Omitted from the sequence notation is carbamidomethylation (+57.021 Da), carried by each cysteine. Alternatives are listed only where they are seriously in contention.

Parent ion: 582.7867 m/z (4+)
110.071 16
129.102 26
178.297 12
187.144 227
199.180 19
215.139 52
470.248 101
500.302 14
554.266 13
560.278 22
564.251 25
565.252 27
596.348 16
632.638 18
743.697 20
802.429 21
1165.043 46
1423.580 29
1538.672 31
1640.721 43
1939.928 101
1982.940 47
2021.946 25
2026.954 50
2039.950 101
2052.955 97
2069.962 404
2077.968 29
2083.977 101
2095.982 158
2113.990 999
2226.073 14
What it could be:
  TLSSPSNRPSGETSVPPPPAVGR with a calcium ion in place of two protons (+37.947 Da); the site is not settled [40%]
  something else [60%]
Measured neutral mass: 2327.118 Da
Interpreted peaks: [(2113.990, "y21"), (187.144, "a2"), (2095.982, "y21-H2O"), (1939.928, "y19"), (215.139, "b2"), (2026.954, "y20"), (1538.672, "b15"), (596.348, "y6")]

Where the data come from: Sampled organism(s): Homo sapiens. For digestion, trypsin was used. Analysis was carried out on Orbitrap Fusion Lumos. Fragment m/z values are singly charged equivalents where a charge could be assigned, and as recorded otherwise.